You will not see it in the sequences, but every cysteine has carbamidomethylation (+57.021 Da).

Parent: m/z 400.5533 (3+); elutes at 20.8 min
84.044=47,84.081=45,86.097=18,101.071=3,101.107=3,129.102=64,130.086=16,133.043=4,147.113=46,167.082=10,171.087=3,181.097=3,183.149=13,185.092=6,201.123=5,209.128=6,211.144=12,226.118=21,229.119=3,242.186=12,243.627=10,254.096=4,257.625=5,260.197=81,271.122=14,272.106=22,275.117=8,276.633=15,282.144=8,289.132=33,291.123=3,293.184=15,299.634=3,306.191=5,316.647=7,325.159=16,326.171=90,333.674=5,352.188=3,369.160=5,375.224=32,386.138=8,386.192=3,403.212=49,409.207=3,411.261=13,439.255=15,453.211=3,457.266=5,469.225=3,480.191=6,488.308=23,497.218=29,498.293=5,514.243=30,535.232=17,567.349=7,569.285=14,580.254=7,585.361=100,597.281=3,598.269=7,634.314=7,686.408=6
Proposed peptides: {"KCPQTPLDLK": 0.99}
Modified residues: only the fixed ones
Calculated mass: 1198.6380 Da
Precursor error: +0.1 ppm
Share of listed intensity explained: 76%
Backbone bonds with an ion: 7 of 9
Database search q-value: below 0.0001
Protein: asparagine synthase (glutamine-hydrolyzing) (SMACR_05583, A0A8S8ZE15)
Location: 202-211
Observed mass: 1198.638 Da
Matched peaks: 84.044 imm Q-NH3 | 84.081 imm K-NH3 | 86.097 imm L/I | 101.071 imm Q | 101.107 a1+ | 129.102 y1-H2O+ | 130.086 y1-NH3+ | 133.043 imm C(cam) | 147.113 y1+ | 183.149 internal PL-CO | 201.123 internal LD-CO | 211.144 internal PL | 226.118 internal PQ | 229.119 internal LD | 242.186 y2-H2O+ | 257.625 b4++ | 260.197 y2+ | 271.122 b2-H2O+ | 272.106 b2-NH3+ | 289.132 b2+ | 293.184 y5++ | 299.634 b5-NH3++ | 326.171 internal PLD | 369.160 b3-NH3+ | 375.224 y3+ | 439.255 internal PLDL | 488.308 y4+ | 497.218 b4-NH3+ | 514.243 b4+ | 567.349 y5-H2O+ | 585.361 y5+ | 597.281 b5-H2O+ | 598.269 b5-NH3+ | 686.408 y6+

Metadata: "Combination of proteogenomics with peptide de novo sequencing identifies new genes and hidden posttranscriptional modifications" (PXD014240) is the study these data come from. The biological material was derived from Sordaria macrospora. Conditions of this sample: strain: R19027 (wild type); genotype: wild type; genome: PRJNA391581; material: mycelium; time: 7 days; medium: BMM liquid medium; method: trypsin digestion, pH 8. The proteins underwent trypsin digestion.